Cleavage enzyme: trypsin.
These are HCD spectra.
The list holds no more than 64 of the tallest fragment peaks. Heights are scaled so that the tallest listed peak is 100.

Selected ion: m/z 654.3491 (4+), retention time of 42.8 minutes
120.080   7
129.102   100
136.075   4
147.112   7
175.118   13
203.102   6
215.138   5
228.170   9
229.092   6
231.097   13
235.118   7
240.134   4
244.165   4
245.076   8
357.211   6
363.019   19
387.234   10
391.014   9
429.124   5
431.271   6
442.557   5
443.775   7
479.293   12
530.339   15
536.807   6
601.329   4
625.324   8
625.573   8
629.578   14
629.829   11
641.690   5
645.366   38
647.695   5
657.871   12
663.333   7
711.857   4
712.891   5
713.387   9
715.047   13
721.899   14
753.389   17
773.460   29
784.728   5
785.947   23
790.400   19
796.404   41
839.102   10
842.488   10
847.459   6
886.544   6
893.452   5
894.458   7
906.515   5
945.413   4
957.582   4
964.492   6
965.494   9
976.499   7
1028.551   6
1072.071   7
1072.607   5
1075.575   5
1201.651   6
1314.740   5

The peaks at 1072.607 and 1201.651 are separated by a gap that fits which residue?
Difference 129.044, in line with glutamate (E) (residue mass 129.043).

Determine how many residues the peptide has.
Number of residues: 22.

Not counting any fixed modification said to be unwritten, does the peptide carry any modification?
No, none to report.

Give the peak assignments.
175.12 -> y1, 431.27 -> y3, 530.34 -> y4, 645.37 -> y5, 773.46 -> y6, 387.23 -> y6²⁺, 886.54 -> y7, 443.78 -> y7²⁺, 957.58 -> y8, 479.29 -> y8²⁺, 1072.61 -> y9, 536.81 -> y9²⁺, 1201.65 -> y10, 601.33 -> y10²⁺, 1314.74 -> y11, 657.87 -> y11²⁺, 721.90 -> y12²⁺, 785.95 -> y13²⁺, 842.49 -> y14²⁺, 906.52 -> y15²⁺, 647.70 -> y16³⁺, 1028.55 -> y17²⁺, 1072.07 -> y18²⁺, 715.05 -> y18³⁺, 753.39 -> y19³⁺, 796.40 -> y20³⁺, 839.10 -> y21³⁺, 629.58 -> y21⁴⁺, 228.17 -> b2, 357.21 -> b3, 712.89 -> y12-H2O²⁺, 713.39 -> y12-NH3²⁺, 976.50 -> b17-H2O²⁺, 245.08 -> internal-ED, 629.83 -> y21⁴⁺ 13C

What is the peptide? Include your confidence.
VKEDSDEQIKQLEDALKDVQKR
Assignment confidence: 99%
Next best: none